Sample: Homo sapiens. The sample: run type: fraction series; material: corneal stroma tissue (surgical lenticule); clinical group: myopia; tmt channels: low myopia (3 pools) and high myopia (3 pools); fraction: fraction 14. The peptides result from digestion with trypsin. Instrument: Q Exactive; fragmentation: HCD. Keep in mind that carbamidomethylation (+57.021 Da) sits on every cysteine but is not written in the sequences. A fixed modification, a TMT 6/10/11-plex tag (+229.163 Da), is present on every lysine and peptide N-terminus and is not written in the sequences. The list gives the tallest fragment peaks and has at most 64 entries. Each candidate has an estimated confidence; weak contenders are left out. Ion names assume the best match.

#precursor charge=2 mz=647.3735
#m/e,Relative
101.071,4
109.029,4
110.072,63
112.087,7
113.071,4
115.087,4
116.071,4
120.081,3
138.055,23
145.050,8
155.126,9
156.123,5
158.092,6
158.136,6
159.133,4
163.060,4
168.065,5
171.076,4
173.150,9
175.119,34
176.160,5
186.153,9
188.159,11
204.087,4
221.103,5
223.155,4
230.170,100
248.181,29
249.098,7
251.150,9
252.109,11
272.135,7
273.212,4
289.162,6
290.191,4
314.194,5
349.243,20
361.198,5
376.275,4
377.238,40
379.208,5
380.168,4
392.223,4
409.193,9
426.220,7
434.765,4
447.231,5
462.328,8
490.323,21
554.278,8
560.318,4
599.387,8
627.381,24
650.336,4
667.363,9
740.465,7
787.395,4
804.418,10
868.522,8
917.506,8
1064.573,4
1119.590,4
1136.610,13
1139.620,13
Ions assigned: 101.071 -> imm Q | 110.072 -> imm H | 112.087 -> imm R-NH3 | 120.081 -> imm F | 158.092 -> y1-NH3 | 175.119 -> y1 | 223.155 -> IH-CO internal | 230.170 -> whole tag | 251.150 -> IH internal | 252.109 -> HN internal | 272.135 -> y2-NH3 | 289.162 -> y2 | 349.243 -> a1 | 377.238 -> b1 | 379.208 -> HLQ internal | 380.168 -> QHN internal | 409.193 -> y3-NH3 | 426.220 -> y3 | 434.765 -> b5 2+ | 462.328 -> a2 | 490.323 -> b2 | 554.278 -> y4 | 560.318 -> b7 2+ | 599.387 -> a3 | 627.381 -> b3 | 650.336 -> y5-NH3 | 667.363 -> y5 | 740.465 -> b4 | 787.395 -> y6-NH3 | 804.418 -> y6 | 868.522 -> b5 | 917.506 -> y7
Candidates:
- FIHLQHNR (secure)
Calculated mass: 1292.7305 Da
Bond coverage: 7 of 7
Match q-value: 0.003
Taxon: Homo sapiens
Peptide ends: one end was not made by the enzyme